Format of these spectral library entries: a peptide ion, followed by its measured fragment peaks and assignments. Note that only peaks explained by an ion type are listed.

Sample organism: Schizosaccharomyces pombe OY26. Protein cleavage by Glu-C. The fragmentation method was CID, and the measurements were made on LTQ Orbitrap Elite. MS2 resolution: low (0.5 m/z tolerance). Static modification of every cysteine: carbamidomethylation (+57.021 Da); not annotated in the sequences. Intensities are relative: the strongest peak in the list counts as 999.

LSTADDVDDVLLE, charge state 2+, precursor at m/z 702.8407
261.21 (Intensität 108) "y2";
357.28 (Intensität 44) "y3-NH3";
374.32 (Intensität 105) "y3";
571.33 (Intensität 121) "y5-NH3";
588.49 (Intensität 48) "y5";
802.43 (Intensität 41) "y7";
817.49 (Intensität 104) "b8";
917.43 (Intensität 41) "y8";
932.34 (Intensität 99) "b9";
1013.61 (Intensität 98) "b10-H2O";
1031.49 (Intensität 616) "b10";
1126.53 (Intensität 137) "b11-H2O";
1144.58 (Intensität 999) "b11";
1239.68 (Intensität 53) "b12-H2O";
1257.64 (Intensität 581) "b12"
Assignment confidence: 99%

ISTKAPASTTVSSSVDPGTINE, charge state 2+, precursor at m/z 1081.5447
483.27 (Intensität 68) "b5-H2O";
501.33 (Intensität 60) "b5";
598.31 (Intensität 32) "b6";
612.31 (Intensität 64) "y6-H2O";
630.35 (Intensität 999) "y6";
631.35 (Intensität 263) "y6 13C";
669.43 (Intensität 61) "b7";
745.27 (Intensität 250) "y7";
746.33 (Intensität 62) "y7 13C";
756.46 (Intensität 87) "b8";
757.45 (Intensität 50) "b8 13C";
826.35 (Intensität 59) "y8-H2O";
839.48 (Intensität 64) "b9-H2O";
844.42 (Intensität 81) "y8";
857.43 (Intensität 104) "b9";
951.04 (Intensität 65) "b20²⁺";
958.51 (Intensität 54) "b10";
1018.52 (Intensität 40) "y10";
1039.59 (Intensität 127) "b11-H2O";
1105.56 (Intensität 58) "y11";
1144.69 (Intensität 69) "b12";
1145.66 (Intensität 56) "b12 13C";
1231.63 (Intensität 75) "b13";
1232.65 (Intensität 65) "b13 13C";
1318.75 (Intensität 51) "b14";
1319.78 (Intensität 33) "b14 13C";
1399.73 (Intensität 80) "b15-H2O";
1417.79 (Intensität 255) "b15";
1418.79 (Intensität 209) "b15 13C";
1514.82 (Intensität 62) "b16-H2O";
1532.86 (Intensität 980) "b16";
1533.82 (Intensität 792) "b16 13C";
1661.86 (Intensität 82) "y17";
1662.97 (Intensität 68) "y17 13C"
Assignment confidence: 99%

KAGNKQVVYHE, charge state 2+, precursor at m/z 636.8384
240.05 (Intensität 53) "b3-NH3";
285.08 (Intensität 228) "y2";
448.19 (Intensität 227) "y3";
449.27 (Intensität 57) "y3 13C";
499.35 (Intensität 153) "b5";
537.47 (Intensität 82) "y9²⁺";
547.20 (Intensität 165) "y4";
563.54 (Intensität 999) "b10²⁺";
572.75 (Intensität 450) "y10²⁺";
609.47 (Intensität 76) "b6-H2O";
646.30 (Intensität 54) "y5";
709.37 (Intensität 55) "b7-NH3";
726.48 (Intensität 98) "b7";
756.41 (Intensität 58) "y6-H2O";
757.39 (Intensität 74) "y6-NH3";
774.45 (Intensität 66) "y6";
808.43 (Intensität 98) "b8-NH3";
825.49 (Intensität 332) "b8";
826.44 (Intensität 93) "b8 13C";
902.40 (Intensität 68) "y7";
971.54 (Intensität 78) "b9-NH3";
972.50 (Intensität 53) "b9-NH3 13C";
988.56 (Intensität 363) "b9";
989.58 (Intensität 145) "b9 13C";
1144.69 (Intensität 91) "y10"
Assignment confidence: 99%